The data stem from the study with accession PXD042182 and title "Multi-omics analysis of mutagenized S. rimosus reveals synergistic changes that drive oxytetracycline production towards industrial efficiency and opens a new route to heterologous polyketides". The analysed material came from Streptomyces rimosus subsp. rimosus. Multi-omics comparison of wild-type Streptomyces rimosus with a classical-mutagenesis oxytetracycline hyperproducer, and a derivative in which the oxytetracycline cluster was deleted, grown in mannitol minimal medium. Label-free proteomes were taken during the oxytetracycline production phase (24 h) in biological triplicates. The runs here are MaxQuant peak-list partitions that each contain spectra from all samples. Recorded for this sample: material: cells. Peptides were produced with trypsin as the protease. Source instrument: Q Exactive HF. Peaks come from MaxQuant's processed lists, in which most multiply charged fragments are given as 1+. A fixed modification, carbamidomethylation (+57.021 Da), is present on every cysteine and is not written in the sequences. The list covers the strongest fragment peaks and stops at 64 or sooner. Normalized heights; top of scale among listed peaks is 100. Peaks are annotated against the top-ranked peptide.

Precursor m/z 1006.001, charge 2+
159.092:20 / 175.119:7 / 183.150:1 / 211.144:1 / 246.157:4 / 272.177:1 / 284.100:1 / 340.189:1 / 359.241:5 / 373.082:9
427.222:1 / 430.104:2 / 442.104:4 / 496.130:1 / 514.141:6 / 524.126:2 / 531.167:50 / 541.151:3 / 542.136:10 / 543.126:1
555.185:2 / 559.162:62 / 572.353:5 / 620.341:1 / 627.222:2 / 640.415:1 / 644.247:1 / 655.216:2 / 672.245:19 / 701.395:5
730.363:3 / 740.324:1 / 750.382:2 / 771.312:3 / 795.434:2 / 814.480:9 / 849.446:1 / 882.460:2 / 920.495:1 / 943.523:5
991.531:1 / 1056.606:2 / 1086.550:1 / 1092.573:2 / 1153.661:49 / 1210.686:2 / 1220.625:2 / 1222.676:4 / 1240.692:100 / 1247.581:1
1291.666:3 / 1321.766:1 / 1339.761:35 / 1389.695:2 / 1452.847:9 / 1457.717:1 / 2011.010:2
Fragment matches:
y(1) +R	175.119
y(2) +A	246.157
y(3) +L	359.241
y(5) +NV	572.353
y(6) +E	701.395
y(7) +I	814.480
y(8) +E	943.523
y(9) +L	1056.606
y(10) +P	1153.661
y(11) +S	1240.692
y(12) +V	1339.761
y(13) +L	1452.847
b(3) +CDN(-17.03)	373.082
b(4) +W	559.162
b(5) +L	672.245
b(6) +V	771.312
y(11)-H2O	1222.676
b(4)-H2O	541.151
b(4)-NH3	542.136
b(5)-NH3	655.216
a(4)	531.167
a(5)	644.247
p	2011.010
int. PL-CO	183.150
int. PL	211.144
int. PLE	340.189
int. SPLE	427.222
imm(W)	159.092
Possible identities: {"CDN(-17.03)WLVSPLEIENVLAR": "leaning, 75%"}